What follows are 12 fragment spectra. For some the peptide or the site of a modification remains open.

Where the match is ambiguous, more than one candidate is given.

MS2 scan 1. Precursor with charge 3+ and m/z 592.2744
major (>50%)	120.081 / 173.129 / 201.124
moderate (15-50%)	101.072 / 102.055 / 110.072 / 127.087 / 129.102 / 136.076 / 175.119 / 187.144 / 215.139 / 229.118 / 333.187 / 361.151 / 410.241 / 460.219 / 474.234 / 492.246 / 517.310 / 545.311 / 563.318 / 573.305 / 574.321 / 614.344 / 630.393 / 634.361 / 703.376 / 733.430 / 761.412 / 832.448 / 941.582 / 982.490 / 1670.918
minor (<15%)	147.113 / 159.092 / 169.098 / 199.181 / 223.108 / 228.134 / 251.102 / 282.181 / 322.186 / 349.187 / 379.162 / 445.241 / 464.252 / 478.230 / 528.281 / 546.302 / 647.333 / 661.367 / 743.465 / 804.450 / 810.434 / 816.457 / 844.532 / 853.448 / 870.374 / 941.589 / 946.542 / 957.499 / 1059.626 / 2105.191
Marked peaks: nothing assigned
Proposed peptides: none found

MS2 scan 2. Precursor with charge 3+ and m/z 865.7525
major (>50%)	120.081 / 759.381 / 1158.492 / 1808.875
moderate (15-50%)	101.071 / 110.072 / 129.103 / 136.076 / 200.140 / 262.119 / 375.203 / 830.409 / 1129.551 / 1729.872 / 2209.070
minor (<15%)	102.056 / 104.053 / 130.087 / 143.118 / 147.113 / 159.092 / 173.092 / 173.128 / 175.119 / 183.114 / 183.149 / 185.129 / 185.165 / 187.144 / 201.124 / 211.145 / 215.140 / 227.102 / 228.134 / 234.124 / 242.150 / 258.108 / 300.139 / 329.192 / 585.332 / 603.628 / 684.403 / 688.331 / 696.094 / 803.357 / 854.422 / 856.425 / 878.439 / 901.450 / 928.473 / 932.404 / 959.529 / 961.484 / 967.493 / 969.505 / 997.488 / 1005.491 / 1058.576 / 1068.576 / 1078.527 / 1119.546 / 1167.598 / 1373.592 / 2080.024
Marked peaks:
175.119: y1 +R
329.192: y3 +PG
759.381: y7
830.409: y8 +A
901.450: y9 +A
173.092: b2 +AT
1119.546: b10
102.056: imm E
104.053: imm M
120.081: imm F
Proposed peptides:
- ATEGILFC[Carbamidomethyl]NLELSPM[Oxidation]AAPGFEPGR as its M+2 isotope - 0.90
Formula: C114H177N29O36S2
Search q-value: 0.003

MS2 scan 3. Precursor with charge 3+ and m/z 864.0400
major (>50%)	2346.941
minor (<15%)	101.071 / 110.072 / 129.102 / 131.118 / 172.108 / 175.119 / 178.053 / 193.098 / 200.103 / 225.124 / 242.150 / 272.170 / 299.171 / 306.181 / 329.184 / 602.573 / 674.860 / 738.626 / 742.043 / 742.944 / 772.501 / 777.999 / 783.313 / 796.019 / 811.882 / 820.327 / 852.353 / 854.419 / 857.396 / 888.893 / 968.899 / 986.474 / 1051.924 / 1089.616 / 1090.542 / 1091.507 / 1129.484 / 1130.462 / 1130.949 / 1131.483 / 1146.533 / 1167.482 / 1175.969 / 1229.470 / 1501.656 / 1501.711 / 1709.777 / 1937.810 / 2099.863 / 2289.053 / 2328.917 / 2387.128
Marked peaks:
175.119: y1 +R
272.170: y2 +P
986.474: y9
1501.711: y13
888.893: y15++ +C[Carbamidomethyl]D
968.899: y16++ +C[Carbamidomethyl]
2099.863: y17 +Y
1130.462: y18++ +C[Carbamidomethyl]
2346.941: y19 +S
242.150: b2 +LQ
329.184: b3 +S
2328.917: y19-H2O
1229.470: y20-NH3++
225.124: b2-NH3
101.071: imm Q
Proposed peptides:
- LQSC[Carbamidomethyl]YC[Carbamidomethyl]C[Carbamidomethyl]DERTEGEEAAEKPR as its M+2 isotope - 0.90
Formula: C102H162N32O41S3
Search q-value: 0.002

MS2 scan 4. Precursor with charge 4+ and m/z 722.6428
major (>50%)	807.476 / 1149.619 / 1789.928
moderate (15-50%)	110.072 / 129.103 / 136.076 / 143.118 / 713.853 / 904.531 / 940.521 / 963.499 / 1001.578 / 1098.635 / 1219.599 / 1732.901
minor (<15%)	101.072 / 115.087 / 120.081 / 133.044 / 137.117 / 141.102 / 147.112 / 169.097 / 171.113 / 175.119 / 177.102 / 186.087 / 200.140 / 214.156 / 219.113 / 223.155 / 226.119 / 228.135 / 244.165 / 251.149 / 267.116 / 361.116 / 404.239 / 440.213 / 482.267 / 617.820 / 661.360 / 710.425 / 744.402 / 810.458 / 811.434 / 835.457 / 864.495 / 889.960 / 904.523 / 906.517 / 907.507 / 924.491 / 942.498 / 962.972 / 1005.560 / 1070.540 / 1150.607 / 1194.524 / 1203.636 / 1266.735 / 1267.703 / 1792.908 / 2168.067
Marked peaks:
147.112: y1 +K
244.165: y2 +P
710.425: y6
807.476: y7 +P
404.239: y7++
904.523: y8 +P
1001.578: y9 +P
1098.635: y10 +P
1266.735: y12 +PA
661.360: y18+++
226.119: b3 +AGP
440.213: b5 +DV
835.457: b9
906.517: b10 +A
1005.560: b11 +V
811.434: b16++
1789.928: b18 +PA
129.103: y1-H2O
1219.599: b13-NH3
101.072: a2
361.116: int(C[Carbamidomethyl]AE)
133.044: imm C(cam)
Proposed peptides:
- AGPDVKPAVAVC[Carbamidomethyl]AEAK[Carbamidomethyl]PAPPPPPQQLPK - 0.30
- AGPDVKPAVAVC[Carbamidomethyl]AE[Carbamidomethyl]AKPAPPPPPQQLPK - 0.10
- none of these - 0.60

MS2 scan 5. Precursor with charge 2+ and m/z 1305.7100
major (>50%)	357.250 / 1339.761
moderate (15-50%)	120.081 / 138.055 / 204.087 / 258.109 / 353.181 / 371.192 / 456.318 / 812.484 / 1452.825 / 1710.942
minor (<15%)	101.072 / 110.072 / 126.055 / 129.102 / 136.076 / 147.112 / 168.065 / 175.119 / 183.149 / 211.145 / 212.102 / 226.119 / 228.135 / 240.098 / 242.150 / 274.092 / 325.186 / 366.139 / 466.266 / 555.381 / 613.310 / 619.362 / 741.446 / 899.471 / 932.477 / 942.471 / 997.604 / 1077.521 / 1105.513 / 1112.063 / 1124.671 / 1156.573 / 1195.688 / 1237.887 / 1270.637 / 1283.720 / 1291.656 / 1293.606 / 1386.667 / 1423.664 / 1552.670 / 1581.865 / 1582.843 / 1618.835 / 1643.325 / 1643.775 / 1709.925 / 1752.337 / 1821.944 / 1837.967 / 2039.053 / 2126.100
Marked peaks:
147.112: y1 +K
357.250: y3 +PL
456.318: y4 +V
555.381: y5 +V
741.446: y7 +GE
812.484: y8 +A
1124.671: y11 +QAL
1195.688: y12 +A
1339.761: y14 +GS
1452.825: y15 +L
1581.865: y16 +E
1709.925: y17 +Q
1837.967: y18 +Q
258.109: b2 +EQ
371.192: b3 +L
899.471: b8
1156.573: b10 +QE
129.102: y1-H2O
240.098: b2-H2O
353.181: b3-H2O
466.266: b4-H2O
242.150: int(QL)
101.072: imm Q
1710.942: y17 13C
Proposed peptides:
- EQLLSSLQQELGSAQALAGEVVPLK as its M+2 isotope - 0.55
- EQLLSSLQQ[Deamidated]ELGSAQALAGEVVPLK as its M+1 isotope - 0.40

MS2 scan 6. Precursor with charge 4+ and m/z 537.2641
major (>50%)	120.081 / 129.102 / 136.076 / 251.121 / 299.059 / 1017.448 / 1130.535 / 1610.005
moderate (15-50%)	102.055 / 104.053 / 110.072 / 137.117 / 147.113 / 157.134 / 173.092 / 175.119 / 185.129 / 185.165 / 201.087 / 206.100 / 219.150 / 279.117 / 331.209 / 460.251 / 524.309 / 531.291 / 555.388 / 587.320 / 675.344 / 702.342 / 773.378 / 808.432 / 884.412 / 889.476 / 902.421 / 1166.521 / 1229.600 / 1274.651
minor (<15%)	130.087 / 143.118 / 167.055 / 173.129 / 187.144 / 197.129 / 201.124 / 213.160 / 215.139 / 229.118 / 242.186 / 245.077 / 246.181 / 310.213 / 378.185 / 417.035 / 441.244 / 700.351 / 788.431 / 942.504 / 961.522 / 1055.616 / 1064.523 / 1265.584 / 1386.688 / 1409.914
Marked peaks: nothing assigned
Proposed peptides: no confident match

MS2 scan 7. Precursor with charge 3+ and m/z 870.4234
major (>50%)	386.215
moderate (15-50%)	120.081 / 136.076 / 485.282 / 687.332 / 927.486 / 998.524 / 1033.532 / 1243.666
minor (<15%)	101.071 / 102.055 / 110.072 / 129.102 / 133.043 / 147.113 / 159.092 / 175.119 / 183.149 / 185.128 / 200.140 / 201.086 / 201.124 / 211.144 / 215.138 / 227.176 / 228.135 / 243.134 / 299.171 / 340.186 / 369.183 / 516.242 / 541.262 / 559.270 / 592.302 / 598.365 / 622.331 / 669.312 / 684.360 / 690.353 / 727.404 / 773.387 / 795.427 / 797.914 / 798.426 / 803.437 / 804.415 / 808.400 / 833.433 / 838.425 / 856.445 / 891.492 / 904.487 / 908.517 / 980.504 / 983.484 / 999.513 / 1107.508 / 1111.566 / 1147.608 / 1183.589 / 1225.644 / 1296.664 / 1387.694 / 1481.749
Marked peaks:
175.119: y1 +R
690.353: y5
803.437: y6 +L
904.487: y7 +T
1033.532: y8 +E
1243.666: y10 +PI
622.331: y10++
1107.508: b9
1225.644: y10-H2O
516.242: b5-NH3
101.071: a1
340.186: int(PIE)
102.055: imm E
120.081: imm F
133.043: imm C(cam)
159.092: imm W
Proposed peptides:
- QFGVTEWC[Carbamidomethyl]VNGSPIETLSEWIR as its M+1 isotope - 0.85
- QFGVTEWC[Carbamidomethyl]VN[Deamidated]GSPIETLSEWIR - 0.05
Formula: C117H174N30O36S
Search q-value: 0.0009

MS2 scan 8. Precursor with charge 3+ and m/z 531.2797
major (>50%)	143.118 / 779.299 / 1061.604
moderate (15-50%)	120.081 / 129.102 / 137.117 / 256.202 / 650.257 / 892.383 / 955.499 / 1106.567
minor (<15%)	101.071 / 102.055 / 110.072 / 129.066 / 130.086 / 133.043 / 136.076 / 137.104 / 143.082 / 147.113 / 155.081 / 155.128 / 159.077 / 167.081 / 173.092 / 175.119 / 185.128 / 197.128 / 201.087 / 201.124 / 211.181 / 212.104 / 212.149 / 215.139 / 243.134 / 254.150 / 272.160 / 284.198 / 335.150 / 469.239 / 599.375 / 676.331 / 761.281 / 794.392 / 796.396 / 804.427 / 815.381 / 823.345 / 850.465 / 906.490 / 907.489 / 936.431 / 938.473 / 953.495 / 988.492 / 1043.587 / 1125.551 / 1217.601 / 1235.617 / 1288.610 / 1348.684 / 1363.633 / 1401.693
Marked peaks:
147.113: y1 +K
906.490: y8
1106.567: y10 +AE
1235.617: y11 +E
1348.684: y12 +L
243.134: b2 +EL
129.102: y1-H2O
130.086: y1-NH3
1217.601: y11-H2O
102.055: a1
215.139: a2
907.489: y8 13C
Proposed peptides:
- ELLEAEASESKEKK as its M+1 isotope - 0.75
- none of these - 0.25

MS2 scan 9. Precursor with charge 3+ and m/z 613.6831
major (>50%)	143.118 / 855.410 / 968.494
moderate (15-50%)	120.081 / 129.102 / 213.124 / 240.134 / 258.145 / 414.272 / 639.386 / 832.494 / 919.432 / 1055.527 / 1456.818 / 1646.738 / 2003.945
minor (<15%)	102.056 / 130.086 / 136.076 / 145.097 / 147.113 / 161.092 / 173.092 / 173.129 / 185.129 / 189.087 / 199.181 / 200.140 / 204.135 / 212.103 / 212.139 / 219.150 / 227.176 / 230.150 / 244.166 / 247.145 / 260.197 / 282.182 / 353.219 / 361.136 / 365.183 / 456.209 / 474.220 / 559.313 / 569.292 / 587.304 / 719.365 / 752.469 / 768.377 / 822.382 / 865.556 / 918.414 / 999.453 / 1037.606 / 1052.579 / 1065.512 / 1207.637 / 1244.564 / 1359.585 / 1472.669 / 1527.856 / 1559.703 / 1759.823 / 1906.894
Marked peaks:
147.113: y1 +K
204.135: y2 +G
414.272: y4 +PL
639.386: y6 +PQ
752.469: y7 +L
865.556: y8 +L
1037.606: y10 +GD
129.102: y1-H2O
130.086: y1-NH3
173.129: a2
Proposed peptides:
- ISQ[Deamidated]KRTSGDLLPQPLGK - 0.90
Formula: C80H139N23O26
Error: +0.7 ppm

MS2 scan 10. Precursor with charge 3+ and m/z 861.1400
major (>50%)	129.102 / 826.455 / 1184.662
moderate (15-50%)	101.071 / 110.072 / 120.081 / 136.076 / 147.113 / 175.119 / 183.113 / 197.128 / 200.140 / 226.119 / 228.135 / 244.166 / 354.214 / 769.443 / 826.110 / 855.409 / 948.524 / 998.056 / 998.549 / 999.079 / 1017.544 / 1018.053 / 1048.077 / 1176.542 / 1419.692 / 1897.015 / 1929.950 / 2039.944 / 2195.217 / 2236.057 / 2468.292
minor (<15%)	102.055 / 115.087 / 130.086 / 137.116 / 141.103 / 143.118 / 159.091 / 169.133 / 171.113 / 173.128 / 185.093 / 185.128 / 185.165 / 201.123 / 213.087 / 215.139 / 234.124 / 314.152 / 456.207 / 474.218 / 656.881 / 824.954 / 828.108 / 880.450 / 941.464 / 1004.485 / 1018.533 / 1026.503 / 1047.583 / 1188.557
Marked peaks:
175.119: y1 +R
1184.662: y12
656.881: y13++ +K
769.443: y15++ +PQ
1897.015: y18 +MVQ[Deamidated]
998.549: y19++ +V
1048.077: y20++ +V
2468.292: y24
228.135: b2 +LN
824.954: y16-H2O++
200.140: a2
354.214: int(PQK)
101.071: imm Q
Proposed peptides:
- LNGTTVVMVQ[Deamidated]PQKPSPTVAGTVISR - 0.20
- LN[Deamidated]GTTVVMVQPQKPSPTVAGTVISR - 0.20
- LNGTTVVMVQPQKPSPTVAGTVISR as its M+1 isotope - 0.10
- none of these - 0.50

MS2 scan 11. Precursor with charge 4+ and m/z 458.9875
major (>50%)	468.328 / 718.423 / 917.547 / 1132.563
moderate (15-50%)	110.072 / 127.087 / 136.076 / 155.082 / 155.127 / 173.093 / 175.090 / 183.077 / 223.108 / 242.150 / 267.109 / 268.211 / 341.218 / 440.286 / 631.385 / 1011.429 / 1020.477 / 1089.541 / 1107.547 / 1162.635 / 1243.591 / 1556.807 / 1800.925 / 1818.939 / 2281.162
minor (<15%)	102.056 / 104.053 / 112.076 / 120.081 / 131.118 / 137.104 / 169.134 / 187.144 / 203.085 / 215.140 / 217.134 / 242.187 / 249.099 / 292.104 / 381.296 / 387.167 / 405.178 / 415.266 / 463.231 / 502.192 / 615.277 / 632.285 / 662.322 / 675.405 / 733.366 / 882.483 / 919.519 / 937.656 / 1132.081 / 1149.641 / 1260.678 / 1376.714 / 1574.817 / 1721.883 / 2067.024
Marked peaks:
242.150: y2 +GR[Label:13C(6)15N(4)]
341.218: y3 +V
440.286: y4 +V
1011.429: b10
102.056: imm E
110.072: imm H
120.081: imm F
Proposed peptides:
- GHFSTGHAESPATIVVGR[Label:13C(6)15N(4)] - 0.55
- none of these - 0.45

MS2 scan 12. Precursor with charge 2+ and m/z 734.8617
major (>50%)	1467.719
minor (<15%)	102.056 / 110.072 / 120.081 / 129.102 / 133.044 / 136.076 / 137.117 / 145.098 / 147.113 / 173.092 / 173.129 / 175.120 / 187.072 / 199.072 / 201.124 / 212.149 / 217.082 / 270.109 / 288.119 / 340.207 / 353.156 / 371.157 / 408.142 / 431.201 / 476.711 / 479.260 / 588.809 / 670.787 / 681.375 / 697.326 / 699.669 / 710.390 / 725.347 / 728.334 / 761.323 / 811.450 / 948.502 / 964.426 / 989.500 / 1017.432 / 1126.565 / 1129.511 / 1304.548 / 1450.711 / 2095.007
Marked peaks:
212.149: y2 +GK[Label:13C(6)15N(2)]
340.207: y3 +Q
710.390: y7
811.450: y8 +T
948.502: y9 +H
588.809: y11++ +DI
408.142: b3 +YED
1129.511: b10
137.117: y1-H2O
102.056: imm E
110.072: imm H
136.076: imm Y
Proposed peptides:
- YEDIHTGDVVQGK[Label:13C(6)15N(2)] - 0.90
Formula: C57[13C]6H97N15[15N]2O23
Error: +0.2 ppm
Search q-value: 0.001

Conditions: The sample comes from Gallus gallus. The study compares the protein composition of mitotic chromosome scaffolds from chicken cells with the condensin subunit SMC2 switched on or off. It uses SILAC labelling so that both conditions are mixed and quantified within the same runs. The digestion used trypsin. For these measurements the instrument was LTQ Orbitrap Velos.